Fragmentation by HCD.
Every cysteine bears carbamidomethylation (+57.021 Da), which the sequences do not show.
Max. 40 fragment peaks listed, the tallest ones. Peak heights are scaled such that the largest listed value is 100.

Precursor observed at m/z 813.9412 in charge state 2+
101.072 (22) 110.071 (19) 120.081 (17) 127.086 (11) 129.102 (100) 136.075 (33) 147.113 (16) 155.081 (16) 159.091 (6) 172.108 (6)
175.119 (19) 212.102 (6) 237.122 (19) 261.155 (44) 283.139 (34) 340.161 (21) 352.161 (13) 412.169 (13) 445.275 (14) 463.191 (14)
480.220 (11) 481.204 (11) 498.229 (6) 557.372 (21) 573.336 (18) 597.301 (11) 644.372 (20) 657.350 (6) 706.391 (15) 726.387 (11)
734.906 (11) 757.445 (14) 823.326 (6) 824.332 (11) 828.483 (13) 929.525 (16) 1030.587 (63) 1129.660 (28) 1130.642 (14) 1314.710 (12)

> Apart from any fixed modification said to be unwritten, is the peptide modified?
No, none.

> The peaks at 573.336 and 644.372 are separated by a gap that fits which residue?
Gap 71.036: alanine (A), residue mass 71.037.

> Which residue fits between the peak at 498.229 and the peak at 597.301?
It works out to 99.072, which fits valine (V) (residue mass 99.068).

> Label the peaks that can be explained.
261.16	y2
445.28	y4
573.34	y6
644.37	y7
757.45	y8
828.48	y9
929.53	y10
1030.59	y11
1129.66	y12
706.39	y15++
734.91	y16++
498.23	b6
597.30	b7
726.39	y16-NH3++
352.16	b5-H2O
480.22	b6-H2O
481.20	b6-NH3
127.09	int GP-CO
155.08	int GP
212.10	int GPG
283.14	int PGQ
340.16	int GPGQ
101.07	imm. Q

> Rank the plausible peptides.
SAGPGQVTTALAGAAIKN
Confidence in the match: high

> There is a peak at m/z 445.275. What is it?
The peak at m/z 445.275 is assigned to y4, which represents the last 4 residues (AIKN), charge 1+.

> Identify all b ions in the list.
b6 and b7.